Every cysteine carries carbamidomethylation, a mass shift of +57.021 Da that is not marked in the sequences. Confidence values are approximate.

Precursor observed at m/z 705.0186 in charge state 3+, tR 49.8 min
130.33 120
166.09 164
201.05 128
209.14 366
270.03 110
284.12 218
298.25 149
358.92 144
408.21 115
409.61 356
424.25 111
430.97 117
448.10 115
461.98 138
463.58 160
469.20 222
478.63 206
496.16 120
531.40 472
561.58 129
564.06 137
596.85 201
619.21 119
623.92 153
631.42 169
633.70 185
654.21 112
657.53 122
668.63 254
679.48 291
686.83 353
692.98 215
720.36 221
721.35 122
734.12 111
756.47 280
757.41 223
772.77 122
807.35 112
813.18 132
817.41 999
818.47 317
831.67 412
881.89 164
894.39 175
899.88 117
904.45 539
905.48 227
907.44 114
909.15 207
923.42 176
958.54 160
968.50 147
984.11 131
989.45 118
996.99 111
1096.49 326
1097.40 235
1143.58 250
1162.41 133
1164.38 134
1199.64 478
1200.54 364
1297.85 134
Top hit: KPGDASSLPDAGLSPGSQVDSK
Estimated confidence: very likely, 90%
Next best: none
Error: +0.2 ppm
Explained intensity: 34%
Bonds covered: 8 of 21
Organism: Homo sapiens
Precursor neutral mass: 2112.034 Da
Order not fixed by the main ion series: K1-A5, S6-L8, P9-D10, A11-G12, G16-Q18, V19-K22
Peak assignments:
- y(8), 817.41
- y(9), 904.45
- b(2)-NH3, 209.14
- b(12), 1096.49
- y(8)+i, 818.47
- y(14)²⁺, 679.48
- b(8), 756.47
- b(12)+i, 1097.40
- y(9)+i, 905.48
- b(5), 469.20
- y(7), 720.36
- b(10), 968.50
- b(21)²⁺ or y(21)-H2O²⁺, 984.11
- y(7)+i, 721.35
- y(4), 448.10

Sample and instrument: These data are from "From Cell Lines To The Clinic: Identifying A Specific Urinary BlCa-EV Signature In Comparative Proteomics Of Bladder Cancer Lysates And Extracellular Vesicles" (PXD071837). The sample was sourced from Homo sapiens. Enzymatic digestion was performed using trypsin. Setup: Orbitrap Eclipse, HCD. Expect fragment mass errors of up to 0.5 m/z.